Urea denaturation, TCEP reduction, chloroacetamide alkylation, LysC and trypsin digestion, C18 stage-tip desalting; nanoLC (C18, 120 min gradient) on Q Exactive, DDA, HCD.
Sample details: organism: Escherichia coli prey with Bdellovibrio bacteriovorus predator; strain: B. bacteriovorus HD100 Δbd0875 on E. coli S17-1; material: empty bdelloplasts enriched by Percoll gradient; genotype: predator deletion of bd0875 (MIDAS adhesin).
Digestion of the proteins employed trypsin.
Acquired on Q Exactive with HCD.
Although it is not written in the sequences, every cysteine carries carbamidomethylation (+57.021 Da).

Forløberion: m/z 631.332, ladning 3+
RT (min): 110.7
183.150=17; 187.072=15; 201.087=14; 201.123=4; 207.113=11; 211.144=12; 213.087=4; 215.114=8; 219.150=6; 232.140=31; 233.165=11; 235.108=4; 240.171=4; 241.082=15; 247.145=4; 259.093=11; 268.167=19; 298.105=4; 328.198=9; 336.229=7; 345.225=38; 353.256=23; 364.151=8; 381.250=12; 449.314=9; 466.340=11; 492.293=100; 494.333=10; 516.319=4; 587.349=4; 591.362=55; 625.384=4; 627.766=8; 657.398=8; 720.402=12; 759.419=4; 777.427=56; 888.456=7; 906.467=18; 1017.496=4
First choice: LGPLLYAEEEGEVFLGR
Reliability: near certain, 99%
PTMs: none
Elemental formula: C87H134N20O27
Theoretical neutral mass: 1890.9727 Da
Intensity explained: 90%
Cleavages seen: 11 of 16
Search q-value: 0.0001
Measured neutral mass: 1890.974 Da
Order taken from the database: L1-P3, A7-E9, G16-R17
Assignments: 232.140 y2+, 345.225 y3+, 492.293 y4+, 591.362 y5+, 720.402 y6+, 777.427 y7+, 906.467 y8+, 268.167 b3+, 381.250 b4+, 494.333 b5+, 657.398 b6+, 215.114 y2-NH3+, 328.198 y3-NH3+, 759.419 y7-H2O+, 888.456 y8-H2O+, 1017.496 y9-H2O+, 240.171 a3+, 353.256 a4+, 466.340 a5+, 183.150 internal PL-CO, 187.072 internal EG, 201.087 internal AE, 207.113 internal YA-CO, 211.144 internal PL, 219.150 internal VF-CO, 235.108 internal YA, 241.082 internal EE-H2O, 247.145 internal VF, 259.093 internal EE, 364.151 internal YAE